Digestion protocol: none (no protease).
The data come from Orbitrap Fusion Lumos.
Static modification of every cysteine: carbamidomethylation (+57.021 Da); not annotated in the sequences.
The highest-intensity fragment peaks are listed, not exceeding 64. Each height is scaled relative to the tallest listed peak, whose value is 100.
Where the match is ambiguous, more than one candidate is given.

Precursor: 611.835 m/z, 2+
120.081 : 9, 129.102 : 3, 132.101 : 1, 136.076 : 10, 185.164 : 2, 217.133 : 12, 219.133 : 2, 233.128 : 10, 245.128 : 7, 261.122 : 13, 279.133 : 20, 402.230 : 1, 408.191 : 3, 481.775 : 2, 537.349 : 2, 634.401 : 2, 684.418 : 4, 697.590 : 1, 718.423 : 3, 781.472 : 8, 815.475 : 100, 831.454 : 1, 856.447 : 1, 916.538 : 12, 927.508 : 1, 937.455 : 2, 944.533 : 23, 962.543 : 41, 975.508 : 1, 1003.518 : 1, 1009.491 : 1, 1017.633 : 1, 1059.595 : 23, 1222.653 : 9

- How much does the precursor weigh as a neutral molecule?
  (m/z − 1.00728) × 2 = 1221.655 Da.

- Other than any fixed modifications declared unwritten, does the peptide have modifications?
  No.

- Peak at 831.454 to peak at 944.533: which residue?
  A gap of 113.079 fits leucine or isoleucine (L/I), residue mass 113.084.

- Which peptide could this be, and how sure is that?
  YPFPGRLLPY
Confidence in the match: 99%

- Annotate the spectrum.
  120.081: Imm-F
136.076: Imm-Y
217.133: internal-PF-CO
233.128: a(2)
245.128: internal-PF
261.122: b(2)
279.133: y(2)
408.191: b(3)
481.775: y(8) 2+
537.349: internal-PGRLL
634.401: internal-PGRLLP
718.423: y(6)
815.475: y(7)
831.454: b(7)
916.538: a(8)
927.508: b(8)-NH3
944.533: b(8)
962.543: y(8)
1059.595: y(9)
1222.653: precursor

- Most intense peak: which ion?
  The peak at m/z 815.475 belongs to y(7), i.e. the last 7 residues (PGRLLPY), charge 1+.

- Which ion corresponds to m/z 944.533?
  The peak at m/z 944.533 is b(8): the first 8 residues (YPFPGRLL), charge 1+.

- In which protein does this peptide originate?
  E3 ubiquitin-protein ligase TRIM68 (TRIM68, Q6AZZ1, Homo sapiens), residues 452 to 461.

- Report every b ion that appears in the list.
  b2, b3, b7 and b8.